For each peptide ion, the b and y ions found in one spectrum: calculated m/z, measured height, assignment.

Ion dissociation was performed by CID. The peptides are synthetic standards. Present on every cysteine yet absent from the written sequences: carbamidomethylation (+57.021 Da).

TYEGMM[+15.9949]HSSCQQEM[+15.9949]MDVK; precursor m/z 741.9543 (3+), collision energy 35
246.18  2 <y2>
265.12  9 <b2>
361.21  1 <y3>
394.16  3 <b3>
433.66  1 <b7 2+>
492.25  2 <y4>
512.73  1 <y8 2+>
582.22  5 <b5>
592.74  3 <y9 2+>
600.71  6 <b10 2+>
639.28  14 <y5>
664.74  5 <b11 2+>
728.77  10 <b12 2+>
729.26  10 <b6>
748.30  1 <y12 2+>
768.33  11 <y6>
866.81  7 <b14 2+>
887.34  4 <y14 2+>
896.39  5 <y7>
915.85  45 <y15 2+>
932.33  3 <b15 2+>
980.37  100 <y16 2+>
989.84  12 <b16 2+>
1024.44  3 <y8>
1039.38  15 <b17 2+>
1040.38  7 <b9>
1184.47  2 <y9>
1200.41  1 <b10>
1271.51  1 <y10>
1495.60  1 <y12>
1585.57  2 <b13>

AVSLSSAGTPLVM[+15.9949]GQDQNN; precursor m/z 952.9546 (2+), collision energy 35
371.23  10 <b4>
375.16  9 <y3>
458.26  14 <b5>
490.19  31 <y4>
545.29  7 <b6>
616.33  33 <b7>
618.25  6 <y5>
673.35  2 <b8>
675.27  52 <y6>
774.40  14 <b9>
822.30  81 <y7>
871.45  5 <b10>
921.37  100 <y8>
984.54  8 <b11>
1034.46  11 <y9>
1083.60  11 <b12>
1131.51  13 <y10>
1230.64  6 <b13>
1287.66  1 <b14>
1289.58  6 <y12>
1415.72  10 <b15>
1447.65  2 <y14>
1534.68  3 <y15>

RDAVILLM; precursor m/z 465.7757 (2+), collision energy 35
150.06  14 <y1>
263.14  16 <y2>
272.14  1 <b2>
278.17  1 <b5 2+>
334.71  15 <b6 2+>
343.17  1 <b3>
376.23  9 <y3>
391.25  100 <b7 2+>
442.24  4 <b4>
489.31  3 <y4>
555.32  15 <b5>
588.38  1 <y5>
659.42  1 <y6>
668.41  44 <b6>
774.44  1 <y7>
781.49  54 <b7>

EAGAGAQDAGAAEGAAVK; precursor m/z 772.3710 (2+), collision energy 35
246.18  5 <y2>
258.11  4 <b3>
317.22  16 <y3>
329.15  6 <b4>
386.17  4 <b5>
387.21  1 <y9 2+>
388.26  5 <y4>
422.73  2 <y10 2+>
445.28  42 <y5>
457.20  12 <b6>
480.24  1 <y11 2+>
544.27  2 <y12 2+>
574.32  36 <y6>
579.79  2 <y13 2+>
585.26  10 <b7>
608.30  9 <y14 2+>
643.82  12 <y15 2+>
645.36  53 <y7>
672.33  70 <y16 2+>
700.29  15 <b8>
707.85  3 <y17 2+>
716.39  24 <y8>
773.42  1 <y9>
828.35  5 <b10>
844.45  59 <y10>
899.39  13 <b11>
959.48  100 <y11>
970.42  12 <b12>
1087.54  79 <y12>
1099.47  13 <b13>
1156.49  2 <b14>
1158.57  20 <y13>
1215.60  43 <y14>
1227.52  10 <b15>
1286.63  2 <y15>
1298.56  7 <b16>
1343.66  3 <y16>
1397.63  11 <b17>